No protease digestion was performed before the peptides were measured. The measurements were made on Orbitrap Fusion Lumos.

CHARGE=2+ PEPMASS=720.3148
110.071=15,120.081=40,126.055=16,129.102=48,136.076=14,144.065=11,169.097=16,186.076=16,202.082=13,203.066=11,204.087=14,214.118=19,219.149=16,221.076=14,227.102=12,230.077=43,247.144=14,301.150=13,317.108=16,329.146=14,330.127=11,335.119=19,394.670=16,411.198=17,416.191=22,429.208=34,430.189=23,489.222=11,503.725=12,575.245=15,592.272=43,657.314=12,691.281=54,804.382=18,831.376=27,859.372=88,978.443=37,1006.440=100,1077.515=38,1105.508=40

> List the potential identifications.
SDMRSNPAFVNDS
Match probability: 99%

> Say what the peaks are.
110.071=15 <?>,120.081=40 <imm F>,126.055=16 <?>,129.102=48 <?>,136.076=14 <?>,144.065=11 <?>,169.097=16 <int(PA)>,186.076=16 <?>,202.082=13 <int(SN)>,203.066=11 <b2>,204.087=14 <?>,214.118=19 <int(VN)>,219.149=16 <int(FV-CO)>,221.076=14 <y2>,227.102=12 <?>,230.077=43 <int(ND)>,247.144=14 <int(FV)>,301.150=13 <?>,317.108=16 <y3-H2O>,329.146=14 <int(VND)>,330.127=11 <?>,335.119=19 <y3>,394.670=16 <b7^2+>,411.198=17 <?>,416.191=22 <?>,429.208=34 <?>,430.189=23 <b8^2+>,489.222=11 <int(MRSN)>,503.725=12 <b9^2+>,575.245=15 <?>,592.272=43 <?>,657.314=12 <?>,691.281=54 <b6>,804.382=18 <?>,831.376=27 <a8>,859.372=88 <b8>,978.443=37 <a9>,1006.440=100 <b9>,1077.515=38 <a10>,1105.508=40 <b10>

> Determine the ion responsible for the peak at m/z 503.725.
The peak at m/z 503.725 is b9^2+: the first 9 residues (SDMRSNPAF), charge 2+.

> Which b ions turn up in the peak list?
b2, b6, b7, b8, b9 and b10.

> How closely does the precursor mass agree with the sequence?
The error is +0.2 ppm relative to the theoretical m/z of 720.3146.